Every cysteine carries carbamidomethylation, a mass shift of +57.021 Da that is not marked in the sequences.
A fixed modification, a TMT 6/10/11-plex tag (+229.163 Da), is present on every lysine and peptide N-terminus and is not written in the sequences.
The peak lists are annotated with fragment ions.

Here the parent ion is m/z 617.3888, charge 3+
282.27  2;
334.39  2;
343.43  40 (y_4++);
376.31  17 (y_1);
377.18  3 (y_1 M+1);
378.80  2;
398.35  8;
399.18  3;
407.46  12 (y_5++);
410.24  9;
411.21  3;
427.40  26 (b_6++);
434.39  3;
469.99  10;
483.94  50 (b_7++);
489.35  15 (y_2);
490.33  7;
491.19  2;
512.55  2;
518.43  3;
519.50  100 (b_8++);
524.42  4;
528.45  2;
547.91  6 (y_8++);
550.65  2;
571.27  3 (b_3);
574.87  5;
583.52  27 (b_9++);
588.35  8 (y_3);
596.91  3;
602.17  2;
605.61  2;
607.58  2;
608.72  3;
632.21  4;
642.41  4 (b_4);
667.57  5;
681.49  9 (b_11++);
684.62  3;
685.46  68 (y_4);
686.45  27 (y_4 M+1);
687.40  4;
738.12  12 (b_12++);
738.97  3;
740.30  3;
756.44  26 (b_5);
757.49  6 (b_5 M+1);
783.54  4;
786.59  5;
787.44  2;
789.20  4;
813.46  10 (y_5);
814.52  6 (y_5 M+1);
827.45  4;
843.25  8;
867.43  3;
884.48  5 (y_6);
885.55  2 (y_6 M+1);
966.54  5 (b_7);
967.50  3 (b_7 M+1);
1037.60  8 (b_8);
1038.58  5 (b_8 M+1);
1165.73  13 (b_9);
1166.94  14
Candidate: DLLANPLAQPVLK
Reliability: near certain, 99%
Not ruled out: n/a
Elemental formula: C80[13C]8H150N18[15N]2O22
Error: +0.2 ppm
Explained intensity: 78%
From protein: Condensin-2 complex subunit G2 (PAPYR_7994, A0ABQ8UIQ1)
Neutral mass: 1849.145 Da

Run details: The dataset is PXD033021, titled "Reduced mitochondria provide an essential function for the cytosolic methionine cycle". The specimen is from Paratrimastix pyriformis. Sample details: material: cells; tmt channels: differential centrifugation subcellular fractions (LOPIT). The protease here was trypsin. Tandem mass spectra were obtained on Orbitrap Fusion by means of CID fragmentation. Fragment masses are of low resolution, good to about 0.5 m/z.